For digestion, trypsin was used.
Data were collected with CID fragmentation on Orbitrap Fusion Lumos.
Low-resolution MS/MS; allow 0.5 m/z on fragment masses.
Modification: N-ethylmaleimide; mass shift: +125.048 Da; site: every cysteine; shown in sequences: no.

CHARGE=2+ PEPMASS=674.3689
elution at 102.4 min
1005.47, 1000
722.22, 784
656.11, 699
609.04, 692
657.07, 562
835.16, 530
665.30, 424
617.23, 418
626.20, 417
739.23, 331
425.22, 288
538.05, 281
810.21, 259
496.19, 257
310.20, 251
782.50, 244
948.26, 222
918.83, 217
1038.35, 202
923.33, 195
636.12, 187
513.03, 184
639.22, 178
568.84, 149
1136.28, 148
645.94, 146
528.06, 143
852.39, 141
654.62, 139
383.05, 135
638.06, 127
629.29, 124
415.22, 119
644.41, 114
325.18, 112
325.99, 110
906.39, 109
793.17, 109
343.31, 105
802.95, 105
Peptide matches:
- NPMGLIIALDYK (confidence 0.99)
PTMs: none
Calculated mass: 1346.7268 Da
Mass error: -2.6 ppm
Matched intensity: 67%
Backbone bonds with an ion: 10 of 11
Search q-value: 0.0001
Species: Mus musculus
Explained peaks: 310.20: y2; 425.22: y3; 538.05: y4; 609.04: y5; 722.22: y6; 835.16: y7; 948.26: y8; 1005.47: y9; 1136.28: y10; 568.84: y10^2; 617.23: y11^2; 513.03: b5; 626.20: b6; 739.23: b7; 810.21: b8; 923.33: b9; 1038.35: b10; 383.05: b4-NH3; 496.19: b5-NH3; 793.17: b8-NH3; 906.39: b9-NH3; 665.30: precursor-H2O^2